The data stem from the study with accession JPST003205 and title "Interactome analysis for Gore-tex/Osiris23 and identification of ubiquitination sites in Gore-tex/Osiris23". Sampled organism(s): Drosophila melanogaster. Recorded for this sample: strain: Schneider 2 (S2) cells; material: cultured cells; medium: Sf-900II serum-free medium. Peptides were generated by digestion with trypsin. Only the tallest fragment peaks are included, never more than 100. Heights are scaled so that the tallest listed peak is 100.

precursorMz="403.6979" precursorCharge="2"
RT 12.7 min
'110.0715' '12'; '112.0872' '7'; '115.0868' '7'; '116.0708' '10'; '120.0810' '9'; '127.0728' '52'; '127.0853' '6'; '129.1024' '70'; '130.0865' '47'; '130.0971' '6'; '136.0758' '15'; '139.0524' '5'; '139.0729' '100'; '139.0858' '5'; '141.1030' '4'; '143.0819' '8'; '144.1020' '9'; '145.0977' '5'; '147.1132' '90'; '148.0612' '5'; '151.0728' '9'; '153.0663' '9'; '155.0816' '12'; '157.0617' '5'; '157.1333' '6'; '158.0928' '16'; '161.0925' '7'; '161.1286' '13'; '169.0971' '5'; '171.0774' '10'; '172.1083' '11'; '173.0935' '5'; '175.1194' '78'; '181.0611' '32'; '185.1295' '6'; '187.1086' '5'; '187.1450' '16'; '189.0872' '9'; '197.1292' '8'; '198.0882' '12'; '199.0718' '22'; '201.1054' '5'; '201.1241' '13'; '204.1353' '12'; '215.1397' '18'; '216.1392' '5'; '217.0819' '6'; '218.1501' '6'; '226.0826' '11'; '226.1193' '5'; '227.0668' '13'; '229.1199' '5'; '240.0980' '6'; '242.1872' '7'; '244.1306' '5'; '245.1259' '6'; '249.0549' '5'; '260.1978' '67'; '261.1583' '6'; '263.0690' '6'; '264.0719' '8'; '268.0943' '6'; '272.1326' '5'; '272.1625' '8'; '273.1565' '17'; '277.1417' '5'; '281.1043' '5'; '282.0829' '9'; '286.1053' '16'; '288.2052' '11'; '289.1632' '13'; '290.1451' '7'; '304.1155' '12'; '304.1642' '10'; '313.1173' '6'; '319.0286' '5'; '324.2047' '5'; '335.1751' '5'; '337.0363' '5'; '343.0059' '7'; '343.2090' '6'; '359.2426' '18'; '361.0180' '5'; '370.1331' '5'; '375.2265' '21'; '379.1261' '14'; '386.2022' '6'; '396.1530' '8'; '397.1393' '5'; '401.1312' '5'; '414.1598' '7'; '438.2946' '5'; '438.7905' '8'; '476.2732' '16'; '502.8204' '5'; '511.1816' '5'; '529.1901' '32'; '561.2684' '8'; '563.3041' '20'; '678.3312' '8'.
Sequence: QDSTDLK [secure, 99%]
PTMs: none; Formula: C32H55N9O15; Theoretical neutral mass: 805.3818 Da; Precursor error: -0.6 ppm; Intensity explained: 33%; Backbone bonds with an ion: 6 of 6; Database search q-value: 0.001; Organism: Drosophila melanogaster; Neutral mass: 805.381 Da
Ions assigned: 129.10 is y1-H2O+ | 130.09 is y1-NH3+ | 147.11 is y1+ | 226.08 is b2-H2O+ | 227.07 is b2-NH3+ | 242.19 is y2-H2O+ | 260.20 is y2+ | 286.11 is internal DST-H2O | 304.12 is internal DST | 313.12 is b3-H2O+ | 375.23 is y3+ | 414.16 is b4-H2O+ | 476.27 is y4+ | 529.19 is b5-H2O+ | 563.30 is y5+ | 678.33 is y6+